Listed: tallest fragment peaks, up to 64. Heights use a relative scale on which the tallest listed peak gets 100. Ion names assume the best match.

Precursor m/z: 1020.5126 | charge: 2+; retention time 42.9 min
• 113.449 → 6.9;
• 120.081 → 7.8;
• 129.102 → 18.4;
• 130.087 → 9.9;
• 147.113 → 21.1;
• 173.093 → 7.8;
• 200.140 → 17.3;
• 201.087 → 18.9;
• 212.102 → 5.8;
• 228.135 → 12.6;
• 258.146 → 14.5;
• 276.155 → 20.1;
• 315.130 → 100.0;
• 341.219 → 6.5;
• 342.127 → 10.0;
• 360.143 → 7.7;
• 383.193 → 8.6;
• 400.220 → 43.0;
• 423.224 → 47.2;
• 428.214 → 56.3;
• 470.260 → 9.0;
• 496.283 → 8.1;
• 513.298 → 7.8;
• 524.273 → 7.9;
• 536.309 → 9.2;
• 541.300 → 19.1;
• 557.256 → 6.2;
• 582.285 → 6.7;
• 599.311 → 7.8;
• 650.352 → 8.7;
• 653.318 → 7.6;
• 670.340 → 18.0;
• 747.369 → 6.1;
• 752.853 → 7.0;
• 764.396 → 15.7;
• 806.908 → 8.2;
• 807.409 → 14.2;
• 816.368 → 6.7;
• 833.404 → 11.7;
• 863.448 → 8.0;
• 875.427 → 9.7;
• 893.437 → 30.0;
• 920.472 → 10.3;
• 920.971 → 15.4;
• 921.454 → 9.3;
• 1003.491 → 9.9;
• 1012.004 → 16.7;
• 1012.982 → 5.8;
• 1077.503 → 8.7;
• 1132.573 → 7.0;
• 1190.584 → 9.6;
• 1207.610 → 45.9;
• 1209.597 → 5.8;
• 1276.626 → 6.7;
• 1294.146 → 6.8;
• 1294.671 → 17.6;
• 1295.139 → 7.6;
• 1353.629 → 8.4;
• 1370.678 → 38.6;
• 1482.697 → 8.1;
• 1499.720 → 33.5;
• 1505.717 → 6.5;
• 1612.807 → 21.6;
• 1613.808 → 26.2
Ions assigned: 147.113: y(1); 276.155: y(2); 423.224: y(3); 536.309: y(4); 650.352: y(5); 764.396: y(6); 893.437: y(7); 1207.610: y(9); 1370.678: y(10); 1499.720: y(11); 1612.807: y(12); 806.908: y(12)++; 863.448: y(13)++; 920.472: y(14)++; 201.087: b(2); 315.130: b(3); 428.214: b(4); 541.300: b(5); 670.340: b(6); 833.404: b(7); 1276.626: b(10); 752.853: b(12)++; 129.102: y(1)-H2O; 130.087: y(1)-NH3; 258.146: y(2)-H2O; 747.369: y(6)-NH3; 875.427: y(7)-H2O; 1190.584: y(9)-NH3; 1482.697: y(11)-NH3; 524.273: b(5)-NH3; 653.318: b(6)-NH3; 173.093: a(2); 400.220: a(4); 1012.004: precursor-NH3++; 200.140: int NI-CO; 228.135: int NI; 341.219: int NIL; 470.260: int ENIL; 120.081: imm F; 807.409: y(12)++ isotope; 920.971: y(14)++ isotope; 1613.808: y(12) isotope
Top hit: AENILEYWKENNIFEK
Probability: 0.99
Runners-up: nothing close
Theoretical neutral mass: 2039.0000 Da; Intensity explained: 82%; Backbone bonds with an ion: 13 of 15; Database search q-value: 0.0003; Taxon: Cellulophaga lytica; Precursor neutral mass: 2039.011 Da; Specificity: one end was not made by the enzyme; Stretches of unproven order: A1-E2, W8-K9

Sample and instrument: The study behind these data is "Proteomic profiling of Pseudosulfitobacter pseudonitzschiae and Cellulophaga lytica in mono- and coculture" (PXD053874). Species in the dataset: Cellulophaga lytica and Pseudosulfitobacter pseudonitzschiae. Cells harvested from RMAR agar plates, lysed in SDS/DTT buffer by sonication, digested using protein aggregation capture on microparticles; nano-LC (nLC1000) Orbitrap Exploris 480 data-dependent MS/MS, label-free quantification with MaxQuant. Sample details: material: cells from agar colonies; medium: RMAR agar (1.2% agar). Peptides were generated by digestion with trypsin. Spectra from Orbitrap Exploris 480, fragmentation method HCD.